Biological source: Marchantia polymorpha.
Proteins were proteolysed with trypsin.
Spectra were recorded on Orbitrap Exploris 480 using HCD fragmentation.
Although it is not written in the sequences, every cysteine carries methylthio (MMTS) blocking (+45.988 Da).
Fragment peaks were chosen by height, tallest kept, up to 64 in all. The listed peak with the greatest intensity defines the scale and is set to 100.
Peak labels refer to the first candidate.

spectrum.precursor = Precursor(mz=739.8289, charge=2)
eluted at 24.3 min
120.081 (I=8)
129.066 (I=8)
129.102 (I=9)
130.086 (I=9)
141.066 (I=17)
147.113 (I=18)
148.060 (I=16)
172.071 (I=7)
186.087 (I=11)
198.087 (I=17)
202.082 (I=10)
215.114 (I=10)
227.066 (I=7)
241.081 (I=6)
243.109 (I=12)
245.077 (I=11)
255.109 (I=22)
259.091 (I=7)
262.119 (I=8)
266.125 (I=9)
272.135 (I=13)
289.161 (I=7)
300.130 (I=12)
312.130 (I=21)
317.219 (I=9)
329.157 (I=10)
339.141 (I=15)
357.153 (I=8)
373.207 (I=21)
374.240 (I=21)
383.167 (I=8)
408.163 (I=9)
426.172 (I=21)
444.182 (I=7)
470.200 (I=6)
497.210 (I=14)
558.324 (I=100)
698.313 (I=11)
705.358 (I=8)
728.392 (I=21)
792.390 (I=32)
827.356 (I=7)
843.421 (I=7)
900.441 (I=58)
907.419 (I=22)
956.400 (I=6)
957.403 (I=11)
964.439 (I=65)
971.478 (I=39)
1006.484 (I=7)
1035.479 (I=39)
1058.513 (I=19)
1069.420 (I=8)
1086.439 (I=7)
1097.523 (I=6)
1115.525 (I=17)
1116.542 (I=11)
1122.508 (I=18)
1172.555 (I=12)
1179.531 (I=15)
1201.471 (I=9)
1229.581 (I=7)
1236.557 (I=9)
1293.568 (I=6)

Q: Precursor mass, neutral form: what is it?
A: Multiplying (m/z − 1.00728) by 2 gives a neutral mass of 1477.643 Da.

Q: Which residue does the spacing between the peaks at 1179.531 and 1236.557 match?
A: For a gap of 57.026, the match is glycine (G), with residue mass 57.021.

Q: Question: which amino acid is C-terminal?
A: Lysine (K).

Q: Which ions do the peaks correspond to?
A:
- 129.066: GA internal
- 129.102: y1-H2O+
- 130.086: y1-NH3+
- 147.113: y1+
- 172.071: GGG internal
- 186.087: b3+
- 202.082: GGS internal
- 215.114: a4+
- 243.109: b4+
- 272.135: a5+
- 300.130: b5+
- 317.219: y3+
- 329.157: a6+
- 339.141: b6-H2O+
- 357.153: b6+
- 374.240: y4+
- 426.172: b7-H2O+
- 444.182: b7+
- 497.210: b8-H2O+
- 558.324: y6+
- 705.358: y7+
- 728.392: y8-CH4SO+
- 792.390: y8+
- 843.421: y9-CH4SO+
- 900.441: y10-CH4SO+
- 907.419: y9+
- 964.439: y10+
- 971.478: y11-CH4SO+
- 1035.479: y11+
- 1058.513: y12-CH4SO+
- 1122.508: y12+
- 1172.555: y14-CH4SO+
- 1179.531: y13+
- 1229.581: y15-CH4SO+
- 1236.557: y14+
- 1293.568: y15+

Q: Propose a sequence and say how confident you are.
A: GGAGGGSAGDSM(+15.99)PSGGIK
Match confidence: firm